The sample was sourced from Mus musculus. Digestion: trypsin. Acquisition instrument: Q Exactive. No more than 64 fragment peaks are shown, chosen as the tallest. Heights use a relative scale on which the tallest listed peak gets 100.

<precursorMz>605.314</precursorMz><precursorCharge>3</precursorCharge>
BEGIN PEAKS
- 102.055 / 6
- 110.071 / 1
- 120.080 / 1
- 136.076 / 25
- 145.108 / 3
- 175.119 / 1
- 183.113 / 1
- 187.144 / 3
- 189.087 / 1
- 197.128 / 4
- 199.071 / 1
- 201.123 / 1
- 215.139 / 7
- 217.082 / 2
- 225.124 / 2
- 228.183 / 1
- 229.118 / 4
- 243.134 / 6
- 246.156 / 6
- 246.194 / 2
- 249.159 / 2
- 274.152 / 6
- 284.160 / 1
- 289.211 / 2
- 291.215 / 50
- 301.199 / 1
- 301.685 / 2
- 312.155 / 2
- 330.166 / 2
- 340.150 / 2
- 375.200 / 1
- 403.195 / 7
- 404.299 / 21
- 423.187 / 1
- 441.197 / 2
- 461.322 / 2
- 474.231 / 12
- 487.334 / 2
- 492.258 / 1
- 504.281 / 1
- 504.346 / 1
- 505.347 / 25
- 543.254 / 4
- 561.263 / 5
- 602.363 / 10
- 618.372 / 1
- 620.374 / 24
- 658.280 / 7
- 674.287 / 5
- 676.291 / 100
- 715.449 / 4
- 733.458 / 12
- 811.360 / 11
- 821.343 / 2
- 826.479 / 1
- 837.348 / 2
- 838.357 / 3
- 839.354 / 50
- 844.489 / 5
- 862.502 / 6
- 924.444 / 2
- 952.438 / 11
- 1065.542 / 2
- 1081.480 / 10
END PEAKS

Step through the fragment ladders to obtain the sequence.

At charge 3+, a precursor m/z of 605.314 gives a neutral mass of 1812.920 Da.

The y series goes from the C-terminus, and its starting value is water plus a proton (19.018):
y1 291.215: +272.197 = K(+144.10)
y2 404.299: +113.084 = L/I
y3 505.347: +101.048 = T
y4 620.374: +115.027 = D
y5 733.458: +113.084 = L/I
y6 862.502: +129.044 = E
From the final y ion to the whole peptide (MH+): 951.43 = a gap, left open

b ions: N-terminus first, starting mass one proton (1.007):
b1 274.152: +273.145 = E with the terminal +144.10
b2 403.195: +129.043 = E
b3 474.231: +71.036 = A
b4 561.263: +87.032 = S
b5 676.291: +115.028 = D
b6 839.354: +163.063 = Y
b7 952.438: +113.084 = L/I
b8 1081.480: +129.042 = E

It matches [iTRAQ4plex]-EEASDYLELDTIK[iTRAQ4plex], which is 1812.924 Da by calculation. The mass differences alone cannot distinguish L from I.

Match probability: 99%
Identified fragments: 676.291: b5, 291.215: y1, 839.354: b6, 136.076: Imm-Y, 505.347: y3, 620.374: y4, 404.299: y2, 733.458: y5, 474.231: b3, 952.438: b7, 811.360: a6, 1081.480: b8, 602.363: y4-H2O, 403.195: b2, 658.280: b5-H2O, 215.139: internal-TI, 274.152: b1, 102.055: Imm-E, 246.156: a1, 243.134: internal-LE, 862.502: y6, 844.489: y6-H2O, 561.263: b4, 197.128: internal-TI-H2O, 715.449: y5-H2O, 229.118: internal-LD, 543.254: b4-H2O, 145.108: intact tag, 187.144: internal-TI-CO, 487.334: y3-H2O, 217.082: internal-DT, 821.343: b6-H2O, 225.124: internal-LE-H2O, 924.444: a7, 312.155: internal-LDT-H2O, 330.166: internal-LDT, 301.685: y4-H2O^2+, 189.087: internal-DT-CO, 201.123: internal-LD-CO, 199.071: internal-DT-H2O, 375.200: a2